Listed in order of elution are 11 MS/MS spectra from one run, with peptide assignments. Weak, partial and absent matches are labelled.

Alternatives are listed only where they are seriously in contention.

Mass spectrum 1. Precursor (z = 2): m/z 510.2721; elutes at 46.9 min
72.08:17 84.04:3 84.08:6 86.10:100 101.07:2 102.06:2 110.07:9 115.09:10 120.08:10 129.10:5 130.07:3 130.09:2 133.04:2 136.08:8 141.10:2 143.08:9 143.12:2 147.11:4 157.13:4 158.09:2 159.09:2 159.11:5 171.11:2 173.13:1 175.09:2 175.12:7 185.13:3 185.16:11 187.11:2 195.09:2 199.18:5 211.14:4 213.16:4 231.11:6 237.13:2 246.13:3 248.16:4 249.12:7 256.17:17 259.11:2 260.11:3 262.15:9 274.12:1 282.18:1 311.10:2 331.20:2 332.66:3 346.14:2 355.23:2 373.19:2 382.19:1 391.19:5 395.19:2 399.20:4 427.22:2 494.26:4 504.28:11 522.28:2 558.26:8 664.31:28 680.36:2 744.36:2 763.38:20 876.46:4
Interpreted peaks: y_1 +R (175.12); y_2 +S (262.15); y_3 +E (391.19); y_4 +L (504.28); y_5 +C[Carbamidomethyl] (664.31); y_5^2+ (332.66); y_6 +V (763.38); y_6^2+ (382.19); y_7 +I (876.46); b_2 +AA (143.08); b_3 +I (256.17); b_4 +V (355.23); y_1-17 (158.09); a_2 (115.09); AI-28 internal (157.13); AI internal (185.13); IV-28 internal (185.16); IV internal (213.16); C[Carbamidomethyl]L-28 internal (246.13); VC[Carbamidomethyl] internal (260.11); C[Carbamidomethyl]L internal (274.12); IVC[Carbamidomethyl] internal (373.19); imm V (72.08); imm E-18 (84.04); imm L/I (86.10); imm E (102.06); imm C(cam) (133.04)
Top candidate: AAIVC[Carbamidomethyl]LESR via the M+1 peak (confidence 0.99)
Taxon: Dicentrarchus labrax

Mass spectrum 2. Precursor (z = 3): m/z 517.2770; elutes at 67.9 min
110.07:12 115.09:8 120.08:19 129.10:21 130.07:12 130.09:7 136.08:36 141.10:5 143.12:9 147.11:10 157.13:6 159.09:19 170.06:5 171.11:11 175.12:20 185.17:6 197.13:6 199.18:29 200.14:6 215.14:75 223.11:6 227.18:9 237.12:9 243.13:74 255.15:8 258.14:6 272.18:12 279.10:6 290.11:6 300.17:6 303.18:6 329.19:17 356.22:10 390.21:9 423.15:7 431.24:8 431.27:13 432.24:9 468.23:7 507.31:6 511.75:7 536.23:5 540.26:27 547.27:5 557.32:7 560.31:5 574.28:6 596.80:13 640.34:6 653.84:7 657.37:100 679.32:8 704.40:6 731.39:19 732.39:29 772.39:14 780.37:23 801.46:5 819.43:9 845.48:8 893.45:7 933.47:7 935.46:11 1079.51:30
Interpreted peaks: y_1 +R (175.12); y_2 +Q (303.18); y_3 +K (431.27); y_4 +E (560.31); y_5 +P (657.37); y_5^2+ (329.19); y_6 +D (772.39); y_7 +Y (935.46); y_7^2+ (468.23); y_8^2+ +S (511.75); y_9 +G (1079.51); y_9^2+ (540.26); y_10^2+ +L (596.80); b_2 +IE (243.13); b_3 +L (356.22); y_5-17 (640.34); a_2 (215.14); LG-28 internal (143.12); LG internal (171.11); LL-28 internal (199.18); LL internal (227.18); EK internal (258.14); YD internal (279.10); GSYD internal (423.15); imm Y (136.08)
Top candidate: IELLGSYDPEKQR via the M+2 peak (confidence 0.99)
Taxon: Dicentrarchus labrax

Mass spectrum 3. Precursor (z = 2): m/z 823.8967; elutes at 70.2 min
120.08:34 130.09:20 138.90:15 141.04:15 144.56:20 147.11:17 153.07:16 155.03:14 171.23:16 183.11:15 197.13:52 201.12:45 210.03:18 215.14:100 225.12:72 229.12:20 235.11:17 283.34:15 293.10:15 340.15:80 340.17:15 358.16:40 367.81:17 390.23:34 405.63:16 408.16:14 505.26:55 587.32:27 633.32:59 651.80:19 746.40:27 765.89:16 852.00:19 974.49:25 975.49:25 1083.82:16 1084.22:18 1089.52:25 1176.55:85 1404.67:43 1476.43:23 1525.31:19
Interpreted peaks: y_1 +K (147.11); y_4 +SGV (390.23); y_5 +D (505.26); y_6 +Q (633.32); y_7 +L (746.40); y_9 +NN (974.49); y_10 +D (1089.52); y_11 +S (1176.55); y_13 +DL (1404.67); b_3 +ELD (358.16); y_1-17 (130.09); b_2-18 (225.12); b_3-18 (340.15); a_2 (215.14); LS-18 internal (183.11); LS internal (201.12); LD internal (229.12); y_9 isotope (975.49)
Top candidate: ELDLSDNNLQDSGVK (confidence 0.85) or something else (confidence 0.15)
Mass error: -0.4 ppm

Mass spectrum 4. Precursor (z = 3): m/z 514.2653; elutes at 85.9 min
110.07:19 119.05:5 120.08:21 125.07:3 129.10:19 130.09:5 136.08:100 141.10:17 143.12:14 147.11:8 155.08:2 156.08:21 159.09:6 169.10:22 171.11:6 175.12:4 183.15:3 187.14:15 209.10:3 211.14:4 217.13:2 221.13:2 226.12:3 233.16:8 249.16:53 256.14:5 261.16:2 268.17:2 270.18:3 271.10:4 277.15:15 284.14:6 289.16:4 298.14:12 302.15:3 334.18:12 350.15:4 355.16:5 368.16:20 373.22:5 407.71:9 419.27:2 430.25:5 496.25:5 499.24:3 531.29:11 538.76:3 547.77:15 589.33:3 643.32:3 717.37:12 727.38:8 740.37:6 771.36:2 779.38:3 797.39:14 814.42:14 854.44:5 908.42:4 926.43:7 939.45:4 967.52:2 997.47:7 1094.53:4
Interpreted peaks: y_1 +H (156.08); y_2 +D (271.10); y_3 +P (368.16); y_4 +K (496.25); y_5 +F (643.32); y_6 +P (740.37); y_7 +G (797.39); y_8 +E (926.43); y_9 +A (997.47); y_9^2+ (499.24); y_10 +P (1094.53); y_10^2+ (547.77); b_2 +YL (277.15); b_3 +G (334.18); y_3-18 (350.15); y_7-18 (779.38); y_8-18 (908.42); y_10-18^2+ (538.76); a_2 (249.16); PA-28 internal (141.10); LG-28 internal (143.12); GP internal (155.08); PA internal (169.10); LG internal (171.11); LP-28 internal (183.15); LP internal (211.14); GLP internal (268.17); PAE internal (298.14); GPF internal (302.15); PAEG internal (355.16); PFK internal (373.22); GPFK internal (430.25); imm H (110.07); imm F (120.08); imm Y (136.08)
Top candidate: YLGLPAEGPFKPDH (confidence 0.99)
Mass error: +1.2 ppm; Taxon: Dicentrarchus labrax; Specificity: one end was not made by the enzyme

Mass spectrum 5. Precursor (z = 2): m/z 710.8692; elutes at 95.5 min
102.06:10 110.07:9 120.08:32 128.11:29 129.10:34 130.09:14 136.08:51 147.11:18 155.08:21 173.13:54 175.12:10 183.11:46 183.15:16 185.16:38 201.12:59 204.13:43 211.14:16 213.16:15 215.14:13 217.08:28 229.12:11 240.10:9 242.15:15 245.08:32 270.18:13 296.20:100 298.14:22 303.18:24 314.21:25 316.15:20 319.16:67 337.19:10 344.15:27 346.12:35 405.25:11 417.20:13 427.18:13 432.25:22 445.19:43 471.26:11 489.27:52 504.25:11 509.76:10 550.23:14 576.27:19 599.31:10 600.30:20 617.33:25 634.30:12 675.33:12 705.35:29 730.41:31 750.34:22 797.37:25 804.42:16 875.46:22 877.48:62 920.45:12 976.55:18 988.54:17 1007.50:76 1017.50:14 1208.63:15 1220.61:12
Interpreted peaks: y_1 +K (147.11); y_2 +G (204.13); y_3 +N[Deamidated] (319.16); y_4 +L (432.25); y_5 +G (489.27); y_6 +Q (617.33); y_7 +L (730.41); y_8 +F (877.48); y_9 +V (976.55); y_11 +DE (1220.61); b_2 +VT (201.12); b_3 +D (316.15); b_4 +E (445.19); b_7 +VFL (804.42); y_1-18 (129.10); y_1-17 (130.09); y_6-17 (600.30); b_2-18 (183.11); b_3-18 (298.14); b_4-18 (427.18); a_2 (173.13); a_4 (417.20); TD internal (217.08); EV internal (229.12); LQ internal (242.15); DE internal (245.08); DEV internal (344.15); TDE internal (346.12); imm E (102.06); imm F (120.08)
Top candidate: VTDEVFLQGLN[Deamidated]GK (confidence 0.99)
Mass error: -0.5 ppm

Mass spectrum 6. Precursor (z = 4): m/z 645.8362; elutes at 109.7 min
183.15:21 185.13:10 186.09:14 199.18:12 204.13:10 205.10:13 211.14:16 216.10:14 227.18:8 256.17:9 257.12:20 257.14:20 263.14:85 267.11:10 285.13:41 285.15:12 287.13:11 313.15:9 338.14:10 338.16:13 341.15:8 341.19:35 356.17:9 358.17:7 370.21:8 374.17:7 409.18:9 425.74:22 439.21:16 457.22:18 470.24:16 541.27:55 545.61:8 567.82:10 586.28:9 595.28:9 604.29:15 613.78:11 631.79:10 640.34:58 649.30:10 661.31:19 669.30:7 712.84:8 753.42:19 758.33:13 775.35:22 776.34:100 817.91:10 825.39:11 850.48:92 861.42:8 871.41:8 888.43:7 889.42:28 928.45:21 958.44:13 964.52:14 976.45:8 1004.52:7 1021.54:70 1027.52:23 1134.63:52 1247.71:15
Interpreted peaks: y_2 +GK (204.13); y_3 +H (341.19); y_4 +E (470.24); y_5 +A (541.27); y_6 +V (640.34); y_7 +L (753.42); y_8 +P (850.48); y_8^2+ (425.74); y_9 +N (964.52); y_10 +G (1021.54); y_11 +L (1134.63); y_11^2+ (567.82); y_12 +I (1247.71); b_2 +HF (285.13); b_3 +A (356.17); b_4 +T (457.22); b_5 +F (604.29); b_6 +G (661.31); b_7 +N[Deamidated] (776.34); b_8 +L (889.42); b_9 +S (976.45); b_12^2+ +TNA (631.79); y_10-17 (1004.52); b_3-18 (338.16); b_4-18 (439.21); b_5-18 (586.28); b_8-18 (871.41); b_9-18 (958.44); a_2 (257.14); a_8 (861.42); PL-28 internal (183.15); AI internal (185.13); NA internal (186.09); IL-28 internal (199.18); FG internal (205.10); PL internal (211.14); TN internal (216.10); IL internal (227.18); AAI internal (256.17); NAA internal (257.12); EH internal (267.11); LGN internal (285.15); TNA internal (287.13); AEH internal (338.14); TNAA internal (358.17); NAAI internal (370.21); STNA internal (374.17)
Top candidate: HFATFGN[Deamidated]LSTNAAILGNPLVAEHGK (confidence 0.98)
Mass error: +1.0 ppm

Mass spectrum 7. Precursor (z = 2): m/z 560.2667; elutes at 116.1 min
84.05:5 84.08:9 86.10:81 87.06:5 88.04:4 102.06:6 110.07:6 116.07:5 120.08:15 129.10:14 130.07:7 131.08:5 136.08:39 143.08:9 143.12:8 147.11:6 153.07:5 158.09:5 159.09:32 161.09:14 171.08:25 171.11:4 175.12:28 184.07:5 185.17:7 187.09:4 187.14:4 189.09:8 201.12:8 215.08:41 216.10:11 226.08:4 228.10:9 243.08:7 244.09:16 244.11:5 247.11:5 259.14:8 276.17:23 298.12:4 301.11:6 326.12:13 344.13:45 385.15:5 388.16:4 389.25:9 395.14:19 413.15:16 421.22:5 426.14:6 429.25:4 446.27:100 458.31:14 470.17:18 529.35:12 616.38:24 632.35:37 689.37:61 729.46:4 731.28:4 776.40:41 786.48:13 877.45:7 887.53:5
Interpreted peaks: y_1 +R (175.12); y_2 +T (276.17); y_3 +L (389.25); y_4 +G (446.27); y_5 +W (632.35); y_6 +G (689.37); y_7 +S (776.40); y_8 +T (877.45); b_2 +C[Pyro-carbamidomethyl]V (243.08); b_3 +T (344.13); b_7 (731.28); y_1-17 (158.09); y_2-17 (259.14); y_4-17 (429.25); b_3-18 (326.12); b_4-18 (413.15); b_5-18 (470.17); a_2 (215.08); GL-28 internal (143.12); TS-28 internal (161.09); TS-18 internal (171.08); GL internal (171.11); TS internal (189.09); VT internal (201.12); GW internal (244.11); SGWG internal (388.16); imm L/I (86.10); imm W (159.09)
Top candidate: C[Pyro-carbamidomethyl]VTSGWGLTR (confidence 0.75) or something else (confidence 0.25)

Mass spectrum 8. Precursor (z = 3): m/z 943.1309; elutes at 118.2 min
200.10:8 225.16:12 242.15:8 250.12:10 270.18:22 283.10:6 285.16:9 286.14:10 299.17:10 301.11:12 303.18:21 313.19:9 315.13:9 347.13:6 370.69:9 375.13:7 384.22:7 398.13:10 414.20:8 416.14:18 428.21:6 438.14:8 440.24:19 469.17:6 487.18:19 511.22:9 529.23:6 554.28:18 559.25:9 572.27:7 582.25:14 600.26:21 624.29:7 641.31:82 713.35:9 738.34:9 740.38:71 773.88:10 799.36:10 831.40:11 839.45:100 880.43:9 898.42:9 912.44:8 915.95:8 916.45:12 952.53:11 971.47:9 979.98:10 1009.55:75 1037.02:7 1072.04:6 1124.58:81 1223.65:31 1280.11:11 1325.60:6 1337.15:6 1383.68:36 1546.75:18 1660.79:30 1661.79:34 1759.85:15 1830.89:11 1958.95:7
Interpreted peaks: y_3 +GAR (303.18); y_4 +H (440.24); y_5 +N (554.28); y_6 +S (641.31); y_7 +V (740.38); y_7^2+ (370.69); y_8 +V (839.45); y_9 +I (952.53); y_10 +G (1009.55); y_11 +D (1124.58); y_12 +V (1223.65); y_13 +C[Carbamidomethyl] (1383.68); y_14 +Y (1546.75); y_14^2+ (773.88); y_15 +N (1660.79); y_16 +V (1759.85); y_16^2+ (880.43); y_17 +A (1830.89); y_17^2+ (915.95); y_18 +Q (1958.95); y_18^2+ (979.98); y_20^2+ +AI (1072.04); b_3 +GVL (270.18); y_6-17 (624.29); y_18-17^2+ (971.47); b_8-18 (738.34); QA internal (200.10); IQ internal (242.15); AVN internal (285.16); LN[Deamidated]G internal (286.14); QAV internal (299.17); N[Deamidated]GQ internal (301.11); AIQ internal (313.19); QDA internal (315.13); C[Carbamidomethyl]VD internal (375.13); AIQA internal (384.22); LN[Deamidated]GQ internal (414.20); N[Deamidated]GQD internal (416.14); QDAI internal (428.21); NYC[Carbamidomethyl] internal (438.14); y_17^2+ isotope (916.45); y_15 isotope (1661.79)
Top candidate: GVLN[Deamidated]GQDAIQAVNYC[Carbamidomethyl]VDGIVVSNHGAR (confidence 0.80) or GVLNGQ[Deamidated]DAIQAVNYC[Carbamidomethyl]VDGIVVSNHGAR (confidence 0.15)
Same sequence; the site is what is uncertain.
Taxon: Dicentrarchus labrax

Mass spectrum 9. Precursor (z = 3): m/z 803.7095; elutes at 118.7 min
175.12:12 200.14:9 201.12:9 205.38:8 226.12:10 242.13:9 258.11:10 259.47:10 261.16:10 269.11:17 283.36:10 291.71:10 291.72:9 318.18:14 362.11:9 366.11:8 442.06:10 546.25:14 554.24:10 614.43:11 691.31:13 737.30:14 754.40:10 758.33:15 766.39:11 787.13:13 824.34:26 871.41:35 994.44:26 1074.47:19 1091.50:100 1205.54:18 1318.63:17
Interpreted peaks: y_2 +NK (261.16); y_3 +G (318.18); y_6 +MC[Carbamidomethyl]Q (737.30); y_7 +S (824.34); y_9 +GL (994.44); b_2 +MH (269.11); b_5 +GIN[Deamidated] (554.24); b_7 +GF (758.33); b_8 +L (871.41); b_10 +YG (1091.50); b_10^2+ (546.25); b_11 +N (1205.54); b_12 +L (1318.63); b_10-17 (1074.47); LS internal (201.12)
Top candidate: MHGIN[Deamidated]GFLYGNLPGLSMC[Carbamidomethyl]QGNK (confidence 0.95)
Mass error: -0.4 ppm; Taxon: Dicentrarchus labrax

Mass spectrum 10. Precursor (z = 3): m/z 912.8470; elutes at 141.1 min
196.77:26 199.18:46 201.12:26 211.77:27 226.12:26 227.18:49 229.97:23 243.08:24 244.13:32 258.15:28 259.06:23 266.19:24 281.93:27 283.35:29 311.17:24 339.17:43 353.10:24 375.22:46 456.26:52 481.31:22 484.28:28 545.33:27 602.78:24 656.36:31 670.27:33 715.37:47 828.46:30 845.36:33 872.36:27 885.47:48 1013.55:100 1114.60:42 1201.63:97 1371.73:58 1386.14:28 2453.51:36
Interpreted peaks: y_3 +DKL (375.22); y_5 +GI (545.33); y_9 (1013.55); y_10 +T (1114.60); y_11 +S (1201.63); y_13 +GI (1371.73); b_2 +LI (227.18); b_4 +QE (484.28); a_2 (199.18); GIS internal (258.15)
Top candidate: LIQELKPTLSELGISTPEELGIDKL (confidence 0.90)
Mass error: -0.6 ppm; Taxon: Dicentrarchus labrax; Specificity: one end was not made by the enzyme

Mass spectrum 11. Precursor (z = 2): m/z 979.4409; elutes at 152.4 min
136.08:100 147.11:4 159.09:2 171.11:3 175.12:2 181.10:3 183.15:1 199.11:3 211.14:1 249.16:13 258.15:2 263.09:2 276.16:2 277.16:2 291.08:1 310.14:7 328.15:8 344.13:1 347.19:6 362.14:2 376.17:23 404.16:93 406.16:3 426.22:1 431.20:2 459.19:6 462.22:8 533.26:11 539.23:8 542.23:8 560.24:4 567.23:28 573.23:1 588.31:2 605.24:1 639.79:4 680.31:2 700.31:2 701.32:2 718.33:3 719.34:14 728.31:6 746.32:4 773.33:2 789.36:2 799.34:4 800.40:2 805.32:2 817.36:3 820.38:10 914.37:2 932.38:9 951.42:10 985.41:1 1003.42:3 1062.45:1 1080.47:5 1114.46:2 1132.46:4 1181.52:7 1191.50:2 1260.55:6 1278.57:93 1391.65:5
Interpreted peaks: y_1 +K (147.11); y_2 +E (276.16); y_3 +A (347.19); y_4 +D (462.22); y_5 +A (533.26); y_6 +W (719.34); y_7 +T (820.38); y_8 +M (951.42); y_9 +E (1080.47); y_10 +T (1181.52); y_11 +P (1278.57); y_11^2+ (639.79); y_12 +I (1391.65); b_2 +C[Pyro-carbamidomethyl]F (291.08); b_3 +I (404.16); b_4 +Y (567.23); b_5 +I (680.31); y_2-18 (258.15); y_6-18 (701.32); y_9-18 (1062.45); y_11-18 (1260.55); a_2 (263.09); a_3 (376.17); a_4 (539.23); PT-28 internal (171.11); PT-18 internal (181.10); IP-28 internal (183.15); PT internal (199.11); IP internal (211.14); IY-28 internal (249.16); IY internal (277.16); PTE-18 internal (310.14); PTE internal (328.15); TEM-18 internal (344.13); TEM internal (362.14); PTEM internal (459.19); PTEMT internal (560.24); PTEMTW internal (746.32); imm Y (136.08); imm W (159.09)
Top candidate: C[Pyro-carbamidomethyl]FIYIPTEMTWADAEK (confidence 0.75) or something else (confidence 0.25)

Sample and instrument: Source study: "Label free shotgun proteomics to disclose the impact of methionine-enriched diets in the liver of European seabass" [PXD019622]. Material from Dicentrarchus labrax was analysed. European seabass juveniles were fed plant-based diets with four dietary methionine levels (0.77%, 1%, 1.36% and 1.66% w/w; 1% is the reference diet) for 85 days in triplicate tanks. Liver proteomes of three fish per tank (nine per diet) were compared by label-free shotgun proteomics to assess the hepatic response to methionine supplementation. Sample conditions: material: liver; time: 85 days of feeding. The enzyme used for digestion was trypsin. Measurements were performed with Q Exactive as the instrument.